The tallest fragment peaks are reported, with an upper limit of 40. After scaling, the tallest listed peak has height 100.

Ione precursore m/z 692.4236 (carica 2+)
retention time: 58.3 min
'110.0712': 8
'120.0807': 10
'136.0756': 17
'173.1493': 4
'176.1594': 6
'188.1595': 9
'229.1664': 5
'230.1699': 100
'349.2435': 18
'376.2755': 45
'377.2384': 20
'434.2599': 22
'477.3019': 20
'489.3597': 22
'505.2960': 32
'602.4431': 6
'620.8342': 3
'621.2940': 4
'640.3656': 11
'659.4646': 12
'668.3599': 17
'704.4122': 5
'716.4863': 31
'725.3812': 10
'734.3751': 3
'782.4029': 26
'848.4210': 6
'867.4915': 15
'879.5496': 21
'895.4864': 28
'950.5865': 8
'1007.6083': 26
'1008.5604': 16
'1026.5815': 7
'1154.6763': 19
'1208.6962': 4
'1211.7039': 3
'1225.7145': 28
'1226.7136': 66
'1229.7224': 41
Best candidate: (tmt)-FGAYGGLLK(tmt)
Assignment confidence: confident, 99%
PTMs: a TMT 6/10/11-plex tag on the N-terminus and a TMT 6/10/11-plex tag on K9 | Chemical formula: C61[13C]8H108N12[15N]2O15 | Calculated monoisotopic mass: 1382.8328 Da | Mass error: -0.1 ppm | Intensity explained: 69% | Source protein: 3-ketoacyl-CoA thiolase, mitochondrial (Acaa2, Q8BWT1) | Position in protein: 17-25 | Taxon: Mus musculus | Order taken from the database: none
Assigned peaks:
'110.0712': 8 unassigned
'120.0807': 10 imm. F
'136.0756': 17 imm. Y
'173.1493': 4 unassigned
'176.1594': 6 unassigned
'188.1595': 9 unassigned
'229.1664': 5 unassigned
'230.1699': 100 intact tag
'349.2435': 18 a(1)
'376.2755': 45 y(1)
'377.2384': 20 b(1)
'434.2599': 22 b(2)
'477.3019': 20 a(3)
'489.3597': 22 y(2)
'505.2960': 32 b(3)
'602.4431': 6 y(3)
'620.8342': 3 unassigned
'621.2940': 4 unassigned
'640.3656': 11 a(4)
'659.4646': 12 y(4)
'668.3599': 17 b(4)
'704.4122': 5 unassigned
'716.4863': 31 y(5)
'725.3812': 10 b(5)
'734.3751': 3 unassigned
'782.4029': 26 b(6)
'848.4210': 6 unassigned
'867.4915': 15 a(7)
'879.5496': 21 y(6)
'895.4864': 28 b(7)
'950.5865': 8 y(7)
'1007.6083': 26 y(8)
'1008.5604': 16 unassigned
'1026.5815': 7 unassigned
'1154.6763': 19 unassigned
'1208.6962': 4 unassigned
'1211.7039': 3 unassigned
'1225.7145': 28 unassigned
'1226.7136': 66 unassigned
'1229.7224': 41 unassigned

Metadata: Source species: Mus musculus. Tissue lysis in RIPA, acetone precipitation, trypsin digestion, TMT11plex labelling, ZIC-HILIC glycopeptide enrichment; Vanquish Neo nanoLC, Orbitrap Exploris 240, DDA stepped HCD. The sample: strain: C57BL/6N; sex: male and female mixed in TMT set. Protease: trypsin. MS2 spectra: HCD, acquired on Orbitrap Exploris 240.